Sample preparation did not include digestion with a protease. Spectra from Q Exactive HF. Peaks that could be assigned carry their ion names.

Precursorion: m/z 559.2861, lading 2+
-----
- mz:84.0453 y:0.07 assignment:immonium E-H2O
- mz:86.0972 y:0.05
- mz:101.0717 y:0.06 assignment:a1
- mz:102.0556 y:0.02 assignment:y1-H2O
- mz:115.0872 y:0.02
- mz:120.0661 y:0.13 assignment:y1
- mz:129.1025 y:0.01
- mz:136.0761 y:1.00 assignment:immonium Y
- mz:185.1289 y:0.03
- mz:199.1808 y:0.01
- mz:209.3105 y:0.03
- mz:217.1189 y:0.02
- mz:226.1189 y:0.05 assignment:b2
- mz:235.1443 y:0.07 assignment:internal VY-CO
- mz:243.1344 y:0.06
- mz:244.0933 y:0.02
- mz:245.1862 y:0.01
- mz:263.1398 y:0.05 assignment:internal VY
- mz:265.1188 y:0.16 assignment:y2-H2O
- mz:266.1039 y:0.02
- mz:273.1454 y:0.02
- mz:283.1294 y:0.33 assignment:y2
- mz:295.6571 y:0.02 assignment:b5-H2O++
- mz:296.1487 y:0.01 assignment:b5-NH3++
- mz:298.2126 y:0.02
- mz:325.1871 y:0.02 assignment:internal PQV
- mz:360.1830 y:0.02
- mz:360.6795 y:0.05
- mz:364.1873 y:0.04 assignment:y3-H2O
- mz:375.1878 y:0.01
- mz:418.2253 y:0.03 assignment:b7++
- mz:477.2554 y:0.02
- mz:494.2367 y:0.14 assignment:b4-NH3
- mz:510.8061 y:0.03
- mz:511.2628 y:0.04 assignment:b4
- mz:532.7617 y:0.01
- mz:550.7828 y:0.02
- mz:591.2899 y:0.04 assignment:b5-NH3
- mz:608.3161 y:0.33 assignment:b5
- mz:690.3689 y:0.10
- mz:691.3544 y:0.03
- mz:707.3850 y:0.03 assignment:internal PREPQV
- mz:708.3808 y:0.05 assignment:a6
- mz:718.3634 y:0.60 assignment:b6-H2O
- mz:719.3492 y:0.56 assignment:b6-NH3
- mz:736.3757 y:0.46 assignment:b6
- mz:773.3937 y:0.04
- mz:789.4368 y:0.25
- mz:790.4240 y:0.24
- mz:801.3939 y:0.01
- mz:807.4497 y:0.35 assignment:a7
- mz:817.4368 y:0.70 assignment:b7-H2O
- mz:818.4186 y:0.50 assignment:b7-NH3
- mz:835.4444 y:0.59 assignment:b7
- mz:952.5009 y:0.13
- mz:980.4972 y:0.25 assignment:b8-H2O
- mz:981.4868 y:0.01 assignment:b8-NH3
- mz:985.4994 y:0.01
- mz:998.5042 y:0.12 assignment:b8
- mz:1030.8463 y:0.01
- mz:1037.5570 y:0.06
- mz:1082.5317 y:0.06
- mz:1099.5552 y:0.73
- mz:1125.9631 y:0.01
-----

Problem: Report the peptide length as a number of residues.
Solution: A total of 9 residues.

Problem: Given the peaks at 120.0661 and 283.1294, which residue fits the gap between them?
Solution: Taking the difference yields 163.0633, in agreement with tyrosine (Y), residue mass 163.0633.

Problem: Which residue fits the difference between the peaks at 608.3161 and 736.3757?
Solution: The residue mass of glutamine (Q) is 128.0586, which matches the gap of 128.0596.

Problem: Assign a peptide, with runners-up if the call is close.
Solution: QPREPQVYT
Probability correct: 0.99
Not ruled out: nothing close

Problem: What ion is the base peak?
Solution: Peak m/z 136.0761 -> immonium Y: the immonium ion of tyrosine.

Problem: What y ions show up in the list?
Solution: y1 and y2.